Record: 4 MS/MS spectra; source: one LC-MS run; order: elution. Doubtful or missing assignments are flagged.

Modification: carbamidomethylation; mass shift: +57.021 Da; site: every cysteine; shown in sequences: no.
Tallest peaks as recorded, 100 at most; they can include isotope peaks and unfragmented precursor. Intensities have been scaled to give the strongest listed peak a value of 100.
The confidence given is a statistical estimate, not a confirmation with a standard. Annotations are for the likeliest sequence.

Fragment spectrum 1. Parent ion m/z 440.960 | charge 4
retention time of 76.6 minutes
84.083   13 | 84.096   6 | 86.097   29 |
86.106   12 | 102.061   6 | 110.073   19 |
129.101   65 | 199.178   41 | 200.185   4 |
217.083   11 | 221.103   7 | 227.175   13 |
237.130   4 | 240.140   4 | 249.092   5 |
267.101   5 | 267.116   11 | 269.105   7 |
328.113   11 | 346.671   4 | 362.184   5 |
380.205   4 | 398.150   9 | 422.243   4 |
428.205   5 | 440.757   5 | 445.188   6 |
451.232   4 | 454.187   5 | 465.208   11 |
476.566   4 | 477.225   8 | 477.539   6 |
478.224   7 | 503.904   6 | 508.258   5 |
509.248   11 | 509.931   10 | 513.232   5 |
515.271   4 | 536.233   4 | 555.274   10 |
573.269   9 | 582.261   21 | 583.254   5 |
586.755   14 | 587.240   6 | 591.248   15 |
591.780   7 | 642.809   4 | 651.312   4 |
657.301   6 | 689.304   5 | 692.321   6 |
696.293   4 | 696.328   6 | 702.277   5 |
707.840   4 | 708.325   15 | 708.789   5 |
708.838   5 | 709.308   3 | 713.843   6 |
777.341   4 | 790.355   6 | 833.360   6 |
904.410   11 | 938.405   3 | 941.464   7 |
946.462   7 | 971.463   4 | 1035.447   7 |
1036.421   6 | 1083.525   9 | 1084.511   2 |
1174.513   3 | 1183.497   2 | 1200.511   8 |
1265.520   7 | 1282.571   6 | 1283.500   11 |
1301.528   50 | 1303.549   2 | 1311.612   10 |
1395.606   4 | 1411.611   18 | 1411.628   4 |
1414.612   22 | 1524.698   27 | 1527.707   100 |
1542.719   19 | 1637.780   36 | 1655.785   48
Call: unknown

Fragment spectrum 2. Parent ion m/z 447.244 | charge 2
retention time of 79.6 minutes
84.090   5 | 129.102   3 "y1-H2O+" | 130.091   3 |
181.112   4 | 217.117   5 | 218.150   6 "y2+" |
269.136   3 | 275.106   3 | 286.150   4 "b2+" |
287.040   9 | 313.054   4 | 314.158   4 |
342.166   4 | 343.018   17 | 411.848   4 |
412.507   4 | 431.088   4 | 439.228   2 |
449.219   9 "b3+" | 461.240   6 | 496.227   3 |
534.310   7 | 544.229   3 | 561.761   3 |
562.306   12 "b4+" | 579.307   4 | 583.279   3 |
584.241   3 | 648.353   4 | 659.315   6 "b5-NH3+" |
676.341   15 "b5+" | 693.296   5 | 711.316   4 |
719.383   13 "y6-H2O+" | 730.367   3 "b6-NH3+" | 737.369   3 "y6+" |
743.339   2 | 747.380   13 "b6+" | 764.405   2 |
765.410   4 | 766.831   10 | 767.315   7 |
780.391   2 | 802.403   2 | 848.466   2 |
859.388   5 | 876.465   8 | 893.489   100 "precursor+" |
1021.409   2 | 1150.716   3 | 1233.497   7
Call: REYLNAK - high

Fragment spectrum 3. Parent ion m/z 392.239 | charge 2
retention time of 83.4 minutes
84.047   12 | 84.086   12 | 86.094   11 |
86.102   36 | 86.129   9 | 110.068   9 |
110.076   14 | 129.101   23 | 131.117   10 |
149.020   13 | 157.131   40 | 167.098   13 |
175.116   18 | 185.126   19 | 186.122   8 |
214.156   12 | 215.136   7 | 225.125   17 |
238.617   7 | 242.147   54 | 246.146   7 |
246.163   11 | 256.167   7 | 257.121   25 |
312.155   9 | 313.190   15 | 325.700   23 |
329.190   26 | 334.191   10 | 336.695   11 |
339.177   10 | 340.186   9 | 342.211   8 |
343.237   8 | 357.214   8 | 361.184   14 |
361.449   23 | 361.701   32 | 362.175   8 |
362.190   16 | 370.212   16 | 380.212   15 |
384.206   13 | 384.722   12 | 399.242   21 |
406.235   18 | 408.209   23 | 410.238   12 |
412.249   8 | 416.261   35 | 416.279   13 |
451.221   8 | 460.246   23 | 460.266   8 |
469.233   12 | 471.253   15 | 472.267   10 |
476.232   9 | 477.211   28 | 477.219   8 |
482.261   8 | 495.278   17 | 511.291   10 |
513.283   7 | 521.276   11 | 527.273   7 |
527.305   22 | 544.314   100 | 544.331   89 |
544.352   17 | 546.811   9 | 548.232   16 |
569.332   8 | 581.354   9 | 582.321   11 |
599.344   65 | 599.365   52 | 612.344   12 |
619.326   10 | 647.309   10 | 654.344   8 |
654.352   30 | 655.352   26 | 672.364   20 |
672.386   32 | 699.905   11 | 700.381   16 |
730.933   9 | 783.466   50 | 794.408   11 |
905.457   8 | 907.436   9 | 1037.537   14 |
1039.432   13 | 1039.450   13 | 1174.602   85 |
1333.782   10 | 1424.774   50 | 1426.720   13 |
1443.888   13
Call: unassigned

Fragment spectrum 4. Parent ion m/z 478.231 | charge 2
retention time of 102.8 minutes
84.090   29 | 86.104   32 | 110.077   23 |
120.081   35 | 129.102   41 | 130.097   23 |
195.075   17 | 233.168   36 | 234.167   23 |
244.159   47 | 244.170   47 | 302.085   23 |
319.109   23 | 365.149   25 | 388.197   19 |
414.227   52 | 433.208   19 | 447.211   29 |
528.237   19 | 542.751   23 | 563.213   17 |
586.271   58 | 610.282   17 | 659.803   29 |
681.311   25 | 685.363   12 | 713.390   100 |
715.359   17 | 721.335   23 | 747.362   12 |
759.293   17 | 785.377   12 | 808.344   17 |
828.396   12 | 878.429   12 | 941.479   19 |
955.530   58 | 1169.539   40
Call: no reliable match

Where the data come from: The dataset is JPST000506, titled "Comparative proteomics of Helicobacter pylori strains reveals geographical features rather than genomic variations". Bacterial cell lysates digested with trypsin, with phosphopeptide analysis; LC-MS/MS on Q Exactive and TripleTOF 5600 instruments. Conditions of this sample: organism: Helicobacter pylori. The protein sample was treated with trypsin for digestion.